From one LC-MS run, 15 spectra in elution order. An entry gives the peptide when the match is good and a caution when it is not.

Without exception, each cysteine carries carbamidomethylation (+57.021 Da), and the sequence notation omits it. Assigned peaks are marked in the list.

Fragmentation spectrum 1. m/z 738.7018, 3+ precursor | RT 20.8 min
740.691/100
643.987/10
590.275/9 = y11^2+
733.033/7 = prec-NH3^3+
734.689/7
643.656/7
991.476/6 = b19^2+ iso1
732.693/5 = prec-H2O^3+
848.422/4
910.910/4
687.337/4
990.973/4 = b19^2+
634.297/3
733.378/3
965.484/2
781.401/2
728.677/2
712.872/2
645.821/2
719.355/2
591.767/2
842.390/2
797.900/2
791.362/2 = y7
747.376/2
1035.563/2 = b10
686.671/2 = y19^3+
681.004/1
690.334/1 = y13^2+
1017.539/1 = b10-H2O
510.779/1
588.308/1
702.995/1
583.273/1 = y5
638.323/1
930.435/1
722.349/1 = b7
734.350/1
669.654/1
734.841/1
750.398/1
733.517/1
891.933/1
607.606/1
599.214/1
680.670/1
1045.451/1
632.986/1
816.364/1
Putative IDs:
1. GVVPHTMILSPPGHHAFSDSK	65%

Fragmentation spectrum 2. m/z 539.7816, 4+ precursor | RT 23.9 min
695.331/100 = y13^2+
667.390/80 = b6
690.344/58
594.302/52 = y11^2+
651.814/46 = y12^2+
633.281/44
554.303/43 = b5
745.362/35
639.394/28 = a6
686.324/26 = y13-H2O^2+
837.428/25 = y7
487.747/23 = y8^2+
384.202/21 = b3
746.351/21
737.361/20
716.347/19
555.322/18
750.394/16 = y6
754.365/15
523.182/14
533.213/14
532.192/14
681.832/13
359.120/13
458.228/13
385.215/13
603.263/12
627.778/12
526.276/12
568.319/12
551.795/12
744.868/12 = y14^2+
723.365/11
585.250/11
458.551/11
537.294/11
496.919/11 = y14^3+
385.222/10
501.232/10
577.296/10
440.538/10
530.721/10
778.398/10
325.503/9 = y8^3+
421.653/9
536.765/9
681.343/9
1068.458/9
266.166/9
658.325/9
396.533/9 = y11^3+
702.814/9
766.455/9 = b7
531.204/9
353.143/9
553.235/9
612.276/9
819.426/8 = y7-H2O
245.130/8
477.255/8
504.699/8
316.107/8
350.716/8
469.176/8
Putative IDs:
1. VHFLGLVSDGGVHSHTSHLR picked at isotope +1	90%

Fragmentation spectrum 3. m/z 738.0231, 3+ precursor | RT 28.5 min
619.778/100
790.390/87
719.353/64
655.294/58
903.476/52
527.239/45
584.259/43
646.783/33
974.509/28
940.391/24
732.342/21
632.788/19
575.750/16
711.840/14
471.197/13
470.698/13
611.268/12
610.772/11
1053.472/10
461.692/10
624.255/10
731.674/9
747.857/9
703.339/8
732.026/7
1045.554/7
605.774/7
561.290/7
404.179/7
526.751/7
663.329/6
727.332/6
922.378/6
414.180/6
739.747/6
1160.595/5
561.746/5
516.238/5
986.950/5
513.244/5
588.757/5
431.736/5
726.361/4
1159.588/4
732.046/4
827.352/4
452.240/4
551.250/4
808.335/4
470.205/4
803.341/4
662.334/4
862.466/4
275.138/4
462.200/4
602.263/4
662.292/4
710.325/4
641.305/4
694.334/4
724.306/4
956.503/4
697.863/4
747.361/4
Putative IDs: not identified
Part of the spectrum fits: HHNAYTTNLNAAIAGTDLEGK (3+), giving y5 561.290; y6 662.334; y7 719.353; y8 790.390; y9 903.476; y10 974.509; y11 1045.554; y12 1159.588

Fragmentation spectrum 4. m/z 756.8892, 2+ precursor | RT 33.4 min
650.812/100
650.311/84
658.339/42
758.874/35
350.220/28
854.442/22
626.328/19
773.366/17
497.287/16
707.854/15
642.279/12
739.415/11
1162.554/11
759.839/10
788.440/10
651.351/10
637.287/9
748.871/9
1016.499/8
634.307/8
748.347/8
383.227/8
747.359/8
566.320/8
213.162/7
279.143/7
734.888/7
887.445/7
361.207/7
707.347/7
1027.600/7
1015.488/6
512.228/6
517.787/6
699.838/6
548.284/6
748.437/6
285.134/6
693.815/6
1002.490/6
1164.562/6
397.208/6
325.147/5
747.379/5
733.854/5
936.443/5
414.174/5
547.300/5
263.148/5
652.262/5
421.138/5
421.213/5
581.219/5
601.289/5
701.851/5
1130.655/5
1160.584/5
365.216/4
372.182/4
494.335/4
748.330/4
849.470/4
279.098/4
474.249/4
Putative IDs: unidentified

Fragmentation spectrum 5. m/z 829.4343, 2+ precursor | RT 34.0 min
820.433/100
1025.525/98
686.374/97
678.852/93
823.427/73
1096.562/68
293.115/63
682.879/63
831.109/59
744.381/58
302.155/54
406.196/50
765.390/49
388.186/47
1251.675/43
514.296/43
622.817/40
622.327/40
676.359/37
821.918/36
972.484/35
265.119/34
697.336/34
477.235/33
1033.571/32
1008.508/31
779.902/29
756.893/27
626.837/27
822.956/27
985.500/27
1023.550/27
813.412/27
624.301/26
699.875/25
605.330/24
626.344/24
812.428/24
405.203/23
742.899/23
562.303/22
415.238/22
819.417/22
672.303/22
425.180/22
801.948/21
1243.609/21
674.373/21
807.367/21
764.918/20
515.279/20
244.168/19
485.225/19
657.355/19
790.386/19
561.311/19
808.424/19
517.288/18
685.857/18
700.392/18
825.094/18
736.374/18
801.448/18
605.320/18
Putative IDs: unassigned

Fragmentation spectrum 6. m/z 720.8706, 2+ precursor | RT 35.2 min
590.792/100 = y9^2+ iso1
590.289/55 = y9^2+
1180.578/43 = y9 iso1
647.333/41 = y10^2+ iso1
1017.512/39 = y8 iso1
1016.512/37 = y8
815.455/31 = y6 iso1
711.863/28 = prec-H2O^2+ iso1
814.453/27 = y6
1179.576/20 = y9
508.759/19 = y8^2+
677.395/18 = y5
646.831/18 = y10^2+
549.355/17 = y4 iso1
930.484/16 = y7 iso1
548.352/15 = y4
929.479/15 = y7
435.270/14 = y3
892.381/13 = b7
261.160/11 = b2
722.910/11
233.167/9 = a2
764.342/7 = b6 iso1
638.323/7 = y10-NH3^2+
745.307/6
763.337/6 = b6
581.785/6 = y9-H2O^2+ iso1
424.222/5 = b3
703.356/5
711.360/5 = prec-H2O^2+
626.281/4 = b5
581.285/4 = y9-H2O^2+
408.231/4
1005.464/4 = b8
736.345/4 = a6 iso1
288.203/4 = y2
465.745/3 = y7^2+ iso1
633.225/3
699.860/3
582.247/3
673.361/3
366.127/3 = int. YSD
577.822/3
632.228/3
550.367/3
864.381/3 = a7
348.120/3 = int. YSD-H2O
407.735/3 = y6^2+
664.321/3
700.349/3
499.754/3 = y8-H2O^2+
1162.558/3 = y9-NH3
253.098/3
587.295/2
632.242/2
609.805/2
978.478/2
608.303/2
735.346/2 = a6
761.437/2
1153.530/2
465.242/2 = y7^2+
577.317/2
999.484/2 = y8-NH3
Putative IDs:
1. FLYSDHEIFLR picked at isotope +1	90%

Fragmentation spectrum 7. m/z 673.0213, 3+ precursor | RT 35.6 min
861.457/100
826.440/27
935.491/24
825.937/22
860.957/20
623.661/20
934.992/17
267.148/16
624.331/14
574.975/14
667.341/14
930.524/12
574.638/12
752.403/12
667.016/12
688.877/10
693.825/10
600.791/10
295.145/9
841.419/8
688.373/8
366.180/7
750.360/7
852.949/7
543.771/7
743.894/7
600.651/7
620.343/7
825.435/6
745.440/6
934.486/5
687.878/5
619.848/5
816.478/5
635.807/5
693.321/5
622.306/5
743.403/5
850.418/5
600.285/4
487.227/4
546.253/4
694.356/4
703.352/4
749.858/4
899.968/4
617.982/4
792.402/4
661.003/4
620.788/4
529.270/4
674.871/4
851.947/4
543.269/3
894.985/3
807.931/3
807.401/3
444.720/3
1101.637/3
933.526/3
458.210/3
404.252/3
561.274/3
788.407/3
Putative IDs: no confident match
Part of the spectrum fits: FFAFQHHGINADIISVAK (3+), giving b2 295.145; b3 366.180; y4 404.252; y7 745.440; y8 816.478; y9 930.524

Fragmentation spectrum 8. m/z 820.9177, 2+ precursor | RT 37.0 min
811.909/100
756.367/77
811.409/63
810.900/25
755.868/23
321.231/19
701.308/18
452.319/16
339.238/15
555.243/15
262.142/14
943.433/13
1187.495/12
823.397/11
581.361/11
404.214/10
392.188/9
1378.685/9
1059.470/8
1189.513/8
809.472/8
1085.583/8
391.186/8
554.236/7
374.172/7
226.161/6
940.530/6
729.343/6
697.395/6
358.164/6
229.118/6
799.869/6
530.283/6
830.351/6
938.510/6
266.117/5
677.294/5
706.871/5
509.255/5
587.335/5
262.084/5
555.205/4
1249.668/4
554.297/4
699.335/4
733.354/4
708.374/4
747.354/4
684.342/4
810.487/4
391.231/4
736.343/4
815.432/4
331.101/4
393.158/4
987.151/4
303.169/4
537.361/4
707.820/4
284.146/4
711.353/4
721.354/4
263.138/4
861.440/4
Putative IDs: no reliable match

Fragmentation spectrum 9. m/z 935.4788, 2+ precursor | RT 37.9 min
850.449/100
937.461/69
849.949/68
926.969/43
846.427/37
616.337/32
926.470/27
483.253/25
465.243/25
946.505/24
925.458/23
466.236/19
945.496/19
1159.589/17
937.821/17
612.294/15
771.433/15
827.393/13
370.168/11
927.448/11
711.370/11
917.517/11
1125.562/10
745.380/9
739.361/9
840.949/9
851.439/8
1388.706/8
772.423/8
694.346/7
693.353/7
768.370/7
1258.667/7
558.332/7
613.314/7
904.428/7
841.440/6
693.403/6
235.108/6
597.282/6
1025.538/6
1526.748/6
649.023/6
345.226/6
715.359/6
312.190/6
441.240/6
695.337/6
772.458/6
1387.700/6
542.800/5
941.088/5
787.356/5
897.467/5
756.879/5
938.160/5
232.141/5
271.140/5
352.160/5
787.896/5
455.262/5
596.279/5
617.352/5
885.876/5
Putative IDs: unidentified

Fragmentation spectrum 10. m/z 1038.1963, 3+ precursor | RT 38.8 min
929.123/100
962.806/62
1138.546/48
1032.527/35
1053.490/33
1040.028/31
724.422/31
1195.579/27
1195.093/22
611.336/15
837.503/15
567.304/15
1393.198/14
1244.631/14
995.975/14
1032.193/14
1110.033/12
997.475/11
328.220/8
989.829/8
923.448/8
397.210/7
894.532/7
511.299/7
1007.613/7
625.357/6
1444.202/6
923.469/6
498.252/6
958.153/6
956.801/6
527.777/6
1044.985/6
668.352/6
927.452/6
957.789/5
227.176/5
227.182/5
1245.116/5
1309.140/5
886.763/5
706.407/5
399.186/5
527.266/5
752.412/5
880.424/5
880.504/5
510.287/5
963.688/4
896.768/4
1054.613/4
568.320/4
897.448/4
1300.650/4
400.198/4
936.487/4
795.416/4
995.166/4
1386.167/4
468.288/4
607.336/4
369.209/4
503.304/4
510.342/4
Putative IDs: no confident match

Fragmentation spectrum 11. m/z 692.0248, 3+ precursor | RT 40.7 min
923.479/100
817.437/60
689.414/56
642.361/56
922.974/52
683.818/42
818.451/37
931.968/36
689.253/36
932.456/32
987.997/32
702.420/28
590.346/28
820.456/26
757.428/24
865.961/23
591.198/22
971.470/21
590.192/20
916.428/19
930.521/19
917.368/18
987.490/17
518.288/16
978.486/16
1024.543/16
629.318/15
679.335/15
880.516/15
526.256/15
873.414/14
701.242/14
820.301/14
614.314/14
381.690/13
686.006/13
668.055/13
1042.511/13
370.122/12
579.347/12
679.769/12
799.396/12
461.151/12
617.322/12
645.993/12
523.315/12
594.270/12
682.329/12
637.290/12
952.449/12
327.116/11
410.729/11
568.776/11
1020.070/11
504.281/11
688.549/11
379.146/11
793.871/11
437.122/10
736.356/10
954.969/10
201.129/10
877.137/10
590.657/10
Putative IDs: no peptide assigned

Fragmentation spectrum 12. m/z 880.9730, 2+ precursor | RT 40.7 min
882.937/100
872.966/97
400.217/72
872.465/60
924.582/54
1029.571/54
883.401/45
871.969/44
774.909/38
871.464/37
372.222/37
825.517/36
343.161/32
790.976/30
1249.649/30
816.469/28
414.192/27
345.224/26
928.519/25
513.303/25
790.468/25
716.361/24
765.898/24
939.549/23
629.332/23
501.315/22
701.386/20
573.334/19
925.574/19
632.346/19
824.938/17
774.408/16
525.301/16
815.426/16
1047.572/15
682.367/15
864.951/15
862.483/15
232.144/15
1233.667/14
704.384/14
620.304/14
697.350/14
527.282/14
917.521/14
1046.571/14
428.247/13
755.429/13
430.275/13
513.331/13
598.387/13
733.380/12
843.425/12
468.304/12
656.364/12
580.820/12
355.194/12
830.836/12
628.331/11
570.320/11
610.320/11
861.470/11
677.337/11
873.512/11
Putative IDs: unassigned

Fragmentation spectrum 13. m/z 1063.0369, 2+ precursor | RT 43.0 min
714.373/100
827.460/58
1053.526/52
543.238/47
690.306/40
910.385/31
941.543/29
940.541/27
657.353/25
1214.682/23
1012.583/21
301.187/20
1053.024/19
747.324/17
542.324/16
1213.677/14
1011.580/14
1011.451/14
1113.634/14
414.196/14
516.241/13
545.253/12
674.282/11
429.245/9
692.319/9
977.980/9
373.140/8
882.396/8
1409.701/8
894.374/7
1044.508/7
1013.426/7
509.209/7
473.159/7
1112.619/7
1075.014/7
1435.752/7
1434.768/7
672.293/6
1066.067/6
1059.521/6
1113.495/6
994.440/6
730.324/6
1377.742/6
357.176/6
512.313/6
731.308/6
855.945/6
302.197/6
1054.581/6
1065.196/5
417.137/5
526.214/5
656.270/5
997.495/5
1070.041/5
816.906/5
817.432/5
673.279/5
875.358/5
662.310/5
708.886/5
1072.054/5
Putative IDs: no peptide assigned
Part of the spectrum fits: GLNEEFGYTTAILGDLQGPK (2+), giving y3 301.187; b4 414.196; y4 429.245; b5 543.238; y6 657.353; b6 690.306; y7 714.373; y8 827.460; y9 940.541; y10 1011.580; y12 1213.677; b13 1409.701

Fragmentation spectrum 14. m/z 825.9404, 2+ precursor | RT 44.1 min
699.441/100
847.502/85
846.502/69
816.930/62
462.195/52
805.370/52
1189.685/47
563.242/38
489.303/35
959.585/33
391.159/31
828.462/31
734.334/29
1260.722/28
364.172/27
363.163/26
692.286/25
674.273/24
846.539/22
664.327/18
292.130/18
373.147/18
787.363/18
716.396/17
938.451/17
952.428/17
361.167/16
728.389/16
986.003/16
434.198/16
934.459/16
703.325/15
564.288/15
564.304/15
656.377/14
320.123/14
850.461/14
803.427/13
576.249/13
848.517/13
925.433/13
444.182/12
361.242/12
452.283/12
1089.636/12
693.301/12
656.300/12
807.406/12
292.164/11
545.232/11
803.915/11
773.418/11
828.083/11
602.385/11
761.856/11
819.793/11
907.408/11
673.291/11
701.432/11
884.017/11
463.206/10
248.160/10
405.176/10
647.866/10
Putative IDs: no peptide assigned

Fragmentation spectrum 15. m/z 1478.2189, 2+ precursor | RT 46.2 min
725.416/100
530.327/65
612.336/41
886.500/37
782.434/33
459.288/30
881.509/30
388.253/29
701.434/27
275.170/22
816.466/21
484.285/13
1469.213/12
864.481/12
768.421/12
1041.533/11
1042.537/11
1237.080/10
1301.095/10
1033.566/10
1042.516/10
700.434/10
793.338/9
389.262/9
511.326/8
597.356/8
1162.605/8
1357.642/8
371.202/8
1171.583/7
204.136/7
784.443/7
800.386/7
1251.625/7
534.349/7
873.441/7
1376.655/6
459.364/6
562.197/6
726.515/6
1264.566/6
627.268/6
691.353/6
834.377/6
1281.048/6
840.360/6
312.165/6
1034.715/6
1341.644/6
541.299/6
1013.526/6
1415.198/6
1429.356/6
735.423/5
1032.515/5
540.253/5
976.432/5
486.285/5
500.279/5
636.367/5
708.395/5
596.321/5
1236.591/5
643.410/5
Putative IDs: not identified
Part of the spectrum fits: LQLEQLGVCEFMEQSEFADGIAALAGK (2+), giving y2 204.136; y3 275.170; y4 388.253; y6 530.327; b5 612.336; y7 643.410; y8 700.434; b6 725.416; b8 881.509; y10 886.500; y11 1033.566; b9 1041.533; y12 1162.605

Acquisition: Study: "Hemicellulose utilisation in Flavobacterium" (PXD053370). Sample species: Flavobacterium sp. F52. Experimental condition: material: whole cells; medium: minimal A medium with glucose. The proteins had been digested by trypsin. Spectra were acquired on Orbitrap Fusion.